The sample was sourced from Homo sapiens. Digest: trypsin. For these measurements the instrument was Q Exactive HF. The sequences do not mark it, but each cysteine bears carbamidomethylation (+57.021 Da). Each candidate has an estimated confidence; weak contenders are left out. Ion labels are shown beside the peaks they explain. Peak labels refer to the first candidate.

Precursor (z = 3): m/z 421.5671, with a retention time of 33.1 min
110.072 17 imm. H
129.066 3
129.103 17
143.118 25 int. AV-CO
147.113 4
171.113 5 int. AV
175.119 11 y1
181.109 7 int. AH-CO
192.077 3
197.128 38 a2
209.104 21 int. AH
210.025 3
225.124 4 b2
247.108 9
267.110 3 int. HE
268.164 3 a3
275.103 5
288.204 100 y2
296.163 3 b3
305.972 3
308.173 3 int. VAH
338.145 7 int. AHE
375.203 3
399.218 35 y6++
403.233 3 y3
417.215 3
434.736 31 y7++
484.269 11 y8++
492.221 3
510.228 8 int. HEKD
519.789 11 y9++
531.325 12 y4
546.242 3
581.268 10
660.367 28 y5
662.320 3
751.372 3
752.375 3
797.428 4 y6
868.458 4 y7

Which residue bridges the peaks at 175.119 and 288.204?
That is a gap of 113.085, so it matches leucine or isoleucine (L/I) (residue mass 113.084).

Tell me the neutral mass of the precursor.
1261.679 Da. Working: subtract the proton mass 1.00728 from the m/z, then multiply by 3.

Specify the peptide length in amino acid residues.
11 residues in total.

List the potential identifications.
(pyro)-QLAVAHEKDIR [firm]

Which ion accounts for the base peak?
m/z 288.204, ion y2, the last 2 residues (IR), charge 1+.

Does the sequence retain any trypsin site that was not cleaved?
Missed cleavages: 1; C-terminal to K8.

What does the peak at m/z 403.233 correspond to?
The signal at m/z 403.233 corresponds to y3, namely the last 3 residues (DIR), charge 1+.